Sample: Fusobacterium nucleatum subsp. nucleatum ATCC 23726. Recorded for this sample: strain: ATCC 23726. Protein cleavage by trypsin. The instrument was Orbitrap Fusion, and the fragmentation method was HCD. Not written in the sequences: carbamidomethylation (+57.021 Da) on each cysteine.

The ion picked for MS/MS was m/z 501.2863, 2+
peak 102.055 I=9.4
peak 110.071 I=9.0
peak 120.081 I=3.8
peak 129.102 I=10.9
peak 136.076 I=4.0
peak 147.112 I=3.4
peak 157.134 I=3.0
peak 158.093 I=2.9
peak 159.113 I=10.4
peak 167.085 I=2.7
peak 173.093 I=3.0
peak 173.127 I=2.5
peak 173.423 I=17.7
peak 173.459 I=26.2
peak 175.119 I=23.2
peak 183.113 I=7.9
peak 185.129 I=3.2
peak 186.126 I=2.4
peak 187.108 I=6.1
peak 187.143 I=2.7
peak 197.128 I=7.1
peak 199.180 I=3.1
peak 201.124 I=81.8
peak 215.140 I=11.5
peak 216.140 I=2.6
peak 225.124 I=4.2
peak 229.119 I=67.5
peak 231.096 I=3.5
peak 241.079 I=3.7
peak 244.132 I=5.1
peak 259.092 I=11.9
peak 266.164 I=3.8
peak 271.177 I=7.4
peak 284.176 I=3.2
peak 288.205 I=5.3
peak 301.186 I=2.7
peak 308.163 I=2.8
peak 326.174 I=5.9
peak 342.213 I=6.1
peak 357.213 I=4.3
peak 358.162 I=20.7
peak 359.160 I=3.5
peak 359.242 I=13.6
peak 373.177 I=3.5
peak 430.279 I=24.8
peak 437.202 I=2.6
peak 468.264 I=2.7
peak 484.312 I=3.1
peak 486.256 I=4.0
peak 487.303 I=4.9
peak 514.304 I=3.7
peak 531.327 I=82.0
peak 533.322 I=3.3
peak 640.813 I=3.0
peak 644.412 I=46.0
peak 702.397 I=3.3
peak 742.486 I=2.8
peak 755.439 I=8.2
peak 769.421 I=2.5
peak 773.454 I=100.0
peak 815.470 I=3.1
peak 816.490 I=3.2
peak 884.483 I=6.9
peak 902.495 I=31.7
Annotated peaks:
| m/z | ion |
|---|---|
| 102.055 | immonium E |
| 157.134 | int. AI-CO |
| 158.093 | y(1)-NH3 |
| 173.093 | int. TA |
| 175.119 | y(1) |
| 185.129 | int. AI |
| 187.143 | int. IT-CO |
| 197.128 | int. IT-H2O |
| 201.124 | a(2) |
| 215.140 | int. IT |
| 229.119 | b(2) |
| 231.096 | int. EE-CO |
| 244.132 | int. TAA |
| 259.092 | int. EE |
| 266.164 | y(5)²⁺ |
| 271.177 | y(2)-NH3 |
| 288.205 | y(2) |
| 342.213 | y(3)-NH3 |
| 357.213 | int. ITAA |
| 358.162 | b(3) |
| 359.242 | y(3) |
| 430.279 | y(4) |
| 514.304 | y(5)-NH3 |
| 531.327 | y(5) |
| 644.412 | y(6) |
| 755.439 | y(7)-H2O |
| 773.454 | y(7) |
| 884.483 | y(8)-H2O |
| 902.495 | y(8) |
ID: VEEITAAIR, 0.99
Modified residues: none
Calculated monoisotopic mass: 1000.5553 Da
Share of listed intensity explained: 77%
From protein: Putative K(+)-stimulated pyrophosphate-energized sodium pump (hppA, Q8RHJ2)